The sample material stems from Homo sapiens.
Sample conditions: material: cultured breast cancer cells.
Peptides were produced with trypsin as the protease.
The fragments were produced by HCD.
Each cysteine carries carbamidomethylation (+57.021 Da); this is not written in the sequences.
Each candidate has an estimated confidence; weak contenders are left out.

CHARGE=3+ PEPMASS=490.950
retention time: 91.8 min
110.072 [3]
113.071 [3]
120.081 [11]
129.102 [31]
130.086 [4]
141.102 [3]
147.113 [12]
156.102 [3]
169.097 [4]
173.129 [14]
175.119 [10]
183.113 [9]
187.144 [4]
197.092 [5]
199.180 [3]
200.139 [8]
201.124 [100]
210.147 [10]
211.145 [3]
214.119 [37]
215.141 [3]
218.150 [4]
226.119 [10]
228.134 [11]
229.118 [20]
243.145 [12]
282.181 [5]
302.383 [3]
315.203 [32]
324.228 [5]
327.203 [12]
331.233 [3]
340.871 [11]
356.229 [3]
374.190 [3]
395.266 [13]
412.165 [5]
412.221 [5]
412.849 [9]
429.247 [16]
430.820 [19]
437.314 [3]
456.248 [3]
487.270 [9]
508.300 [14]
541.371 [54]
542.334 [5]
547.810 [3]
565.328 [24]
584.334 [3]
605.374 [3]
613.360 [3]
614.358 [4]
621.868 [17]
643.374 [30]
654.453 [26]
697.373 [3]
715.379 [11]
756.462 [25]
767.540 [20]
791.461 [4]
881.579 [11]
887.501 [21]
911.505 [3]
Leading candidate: DLINKMLTINPAK
Confidence: 0.99
Modifications: none
Formula: C65H115N17O19S
Calculated mass: 1469.8276 Da
Share of listed intensity explained: 57%
Residues the ladder does not order: D1-L2
What each peak is: 129.102 is y1-H2O | 130.086 is y1-NH3 | 141.102 is PA-CO internal | 147.113 is y1 | 169.097 is PA internal | 187.144 is LT-CO internal | 200.139 is y2-H2O | 201.124 is a2 | 215.141 is LT internal | 218.150 is y2 | 228.134 is IN internal | 229.118 is b2 | 243.145 is NK internal | 315.203 is y3 | 356.229 is INK internal | 412.221 is y4-NH3 | 429.247 is y4 | 456.248 is b4 | 487.270 is INKM internal | 508.300 is y9²⁺ | 542.334 is y5 | 565.328 is y10²⁺ | 584.334 is b5 | 613.360 is y11-NH3²⁺ | 621.868 is y11²⁺ | 643.374 is y6 | 697.373 is b6-H2O | 715.379 is b6 | 756.462 is y7 | 887.501 is y8 | 911.505 is b8-H2O